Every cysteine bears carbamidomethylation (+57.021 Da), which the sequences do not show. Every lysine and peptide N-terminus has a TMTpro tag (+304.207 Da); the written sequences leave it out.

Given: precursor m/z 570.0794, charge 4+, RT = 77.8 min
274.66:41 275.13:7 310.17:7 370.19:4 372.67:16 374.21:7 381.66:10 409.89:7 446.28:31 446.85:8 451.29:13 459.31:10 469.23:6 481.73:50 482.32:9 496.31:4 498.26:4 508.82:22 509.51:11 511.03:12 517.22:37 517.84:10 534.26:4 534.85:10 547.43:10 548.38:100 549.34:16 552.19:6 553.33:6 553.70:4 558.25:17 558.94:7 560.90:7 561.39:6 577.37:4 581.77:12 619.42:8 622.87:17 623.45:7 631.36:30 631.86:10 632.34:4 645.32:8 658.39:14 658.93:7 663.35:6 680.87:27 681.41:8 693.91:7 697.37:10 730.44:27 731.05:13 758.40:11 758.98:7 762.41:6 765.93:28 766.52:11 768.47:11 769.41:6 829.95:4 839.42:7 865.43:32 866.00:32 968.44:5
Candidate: AAESVEAAEVVVAQAPK
Estimated probability: 99%
Mods: only the fixed ones | Formula: C88[13C]14H171N21[15N]4O32 | Monoisotopic mass: 2276.2873 Da | Precursor error: +0.5 ppm | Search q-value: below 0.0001 | Source protein: Ribonuclease E (KY5_2715c, A0A291Q8D8) | Observed mass: 2276.288 Da | Order not shown by the fragments: A1-S4
Identified fragments:
548.38 → y2
481.73 → b7++
274.66 → y2++
517.22 → b8++
865.43 → b15++
446.28 → b6++
631.36 → b10++
765.93 → b13++
680.87 → b11++
730.44 → b12++ or y4-NH3
558.25 → b3-H2O or y8++
549.34 → y2 isotope
658.39 → y10++
451.29 → y1
581.77 → b9++
758.40 → y12++
459.31 → y6++
619.42 → y3
645.32 → b4-H2O
409.89 → y5++
693.91 → y11++
310.17 → y3++
374.21 → y4++
762.41 → b5
663.35 → b4
829.95 → b14++

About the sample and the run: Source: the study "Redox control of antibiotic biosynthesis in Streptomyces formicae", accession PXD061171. Taxonomy: Streptomyces formicae. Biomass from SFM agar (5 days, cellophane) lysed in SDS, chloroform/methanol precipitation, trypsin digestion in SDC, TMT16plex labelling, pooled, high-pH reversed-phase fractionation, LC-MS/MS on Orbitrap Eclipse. Sample conditions: material: whole-cell biomass; medium: SFM agar; time: 5 days growth. Protease: trypsin. Peptides were fragmented with CID and the spectra were recorded on Orbitrap Eclipse. Low-resolution MS/MS; allow 0.5 m/z on fragment masses.